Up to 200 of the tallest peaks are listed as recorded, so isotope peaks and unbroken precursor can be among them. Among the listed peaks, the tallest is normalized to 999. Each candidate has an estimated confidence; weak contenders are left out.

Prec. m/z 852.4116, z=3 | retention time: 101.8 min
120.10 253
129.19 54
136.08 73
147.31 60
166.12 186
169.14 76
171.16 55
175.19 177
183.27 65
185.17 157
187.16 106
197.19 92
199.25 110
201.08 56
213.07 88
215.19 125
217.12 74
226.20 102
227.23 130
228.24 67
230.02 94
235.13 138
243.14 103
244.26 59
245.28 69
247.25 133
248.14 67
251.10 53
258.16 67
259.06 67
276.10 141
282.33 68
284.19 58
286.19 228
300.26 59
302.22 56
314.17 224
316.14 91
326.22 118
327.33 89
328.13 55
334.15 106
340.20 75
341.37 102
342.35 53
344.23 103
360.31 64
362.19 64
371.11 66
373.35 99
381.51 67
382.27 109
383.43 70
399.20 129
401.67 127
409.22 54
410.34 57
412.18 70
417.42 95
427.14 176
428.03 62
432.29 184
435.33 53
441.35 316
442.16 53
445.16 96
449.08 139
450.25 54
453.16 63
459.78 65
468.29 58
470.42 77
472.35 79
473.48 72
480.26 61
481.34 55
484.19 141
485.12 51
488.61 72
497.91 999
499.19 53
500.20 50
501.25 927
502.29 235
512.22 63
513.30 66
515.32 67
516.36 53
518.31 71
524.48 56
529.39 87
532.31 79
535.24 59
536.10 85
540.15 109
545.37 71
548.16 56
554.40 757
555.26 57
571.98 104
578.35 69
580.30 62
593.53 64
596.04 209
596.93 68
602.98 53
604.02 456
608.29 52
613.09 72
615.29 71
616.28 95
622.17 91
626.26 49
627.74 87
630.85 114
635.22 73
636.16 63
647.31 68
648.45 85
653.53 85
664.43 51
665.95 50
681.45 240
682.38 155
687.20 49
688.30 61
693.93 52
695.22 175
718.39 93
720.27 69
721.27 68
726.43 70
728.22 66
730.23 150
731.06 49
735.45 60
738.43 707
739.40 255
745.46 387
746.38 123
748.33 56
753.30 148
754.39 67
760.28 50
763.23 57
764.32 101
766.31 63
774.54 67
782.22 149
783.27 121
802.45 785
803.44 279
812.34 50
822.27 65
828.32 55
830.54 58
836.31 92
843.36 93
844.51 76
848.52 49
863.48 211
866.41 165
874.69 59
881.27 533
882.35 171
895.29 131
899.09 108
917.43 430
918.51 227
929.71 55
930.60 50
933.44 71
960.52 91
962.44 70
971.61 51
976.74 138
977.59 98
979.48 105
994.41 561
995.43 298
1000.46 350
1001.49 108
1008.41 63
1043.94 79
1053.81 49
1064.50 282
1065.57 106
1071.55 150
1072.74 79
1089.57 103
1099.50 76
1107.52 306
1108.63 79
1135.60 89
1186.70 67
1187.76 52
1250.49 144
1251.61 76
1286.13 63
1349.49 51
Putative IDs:
- VMSM(diox)VDSVLLVVDAFDGPM(ox)PQTR | toss-up
- VM(diox)SMVDSVLLVVDAFDGPM(ox)PQTR | long shot
Localization is not certain.
Measured neutral mass: 2554.213 Da
Peaks accounted for (first sequence): 120.10 imm. F, 175.19 y1, 213.07 b2-H2O, 258.16 y2-H2O, 276.10 y2, 373.35 y6++, 401.67 y7++, 441.35 b8++, 497.91 b9++, 501.25 y4, 502.29 y4 isotope, 554.40 b10++, 580.30 b5, 604.02 b11++, 648.45 y5, 653.53 b12++, 695.22 b6, 745.46 y6, 764.32 b7-H2O, 782.22 b7, 802.45 y7, 803.44 y7 isotope, 881.27 b8, 882.35 b8 isotope, 917.43 y8, 918.51 y8 isotope, 994.41 b9, 995.43 b9 isotope, 1064.50 y9, 1065.57 y9 isotope, 1089.57 b10-H2O, 1107.52 b10, 1108.63 b10 isotope, 1135.60 y10, 1250.49 y11, 1251.61 y11 isotope

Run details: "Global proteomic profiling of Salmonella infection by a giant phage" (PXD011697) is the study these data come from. The sample originates from Salmonella phage SPN3US. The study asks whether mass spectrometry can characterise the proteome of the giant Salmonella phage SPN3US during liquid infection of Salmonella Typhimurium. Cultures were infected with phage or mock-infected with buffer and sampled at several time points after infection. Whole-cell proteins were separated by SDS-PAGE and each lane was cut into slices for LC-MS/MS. Sample conditions: material: cells; medium: M9CA medium with glucose. Proteolytic enzyme: trypsin. Instrument of acquisition: Orbitrap Fusion Lumos. MS2 resolution: low (0.5 m/z tolerance).